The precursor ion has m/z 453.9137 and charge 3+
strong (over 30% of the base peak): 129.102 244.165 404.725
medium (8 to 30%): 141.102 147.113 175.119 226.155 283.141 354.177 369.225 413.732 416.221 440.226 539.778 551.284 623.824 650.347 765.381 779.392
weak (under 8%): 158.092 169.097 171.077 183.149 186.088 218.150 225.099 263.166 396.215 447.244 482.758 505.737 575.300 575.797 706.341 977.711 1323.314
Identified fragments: 129.102 y(1)-H2O, 244.165 y(2), 226.155 y(2)-H2O, 650.347 y(5), 416.221 y(11)+++, 283.141 internal-PAN, 539.778 y(9)++, 765.381 y(6), 147.113 y(1), 354.177 internal-PANA, 623.824 y(11)++, 183.149 a(2), 575.797 y(10)++ M+1, 575.300 y(10)++, 447.244 y(7)++, 482.758 y(8)++
Peptide: LPANAKDDYKPK
Chance of being right: 99%
Modifications: none
Molecular formula: C61H98N16O19
Theoretical neutral mass: 1358.7194 Da
Mass error: -0.1 ppm
Matched intensity: 55%
Cleavages seen: 9 of 11
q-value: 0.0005
Protein: Dipeptidyl-peptidase 5 (AFUA_2G09030, P0C959)
Protein positions: 368-379
Precursor neutral mass: 1358.719 Da

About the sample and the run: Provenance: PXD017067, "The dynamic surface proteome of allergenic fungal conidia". Recorded for this sample: material: resting conidia. Protease: trypsin. MS/MS acquired on Q Exactive.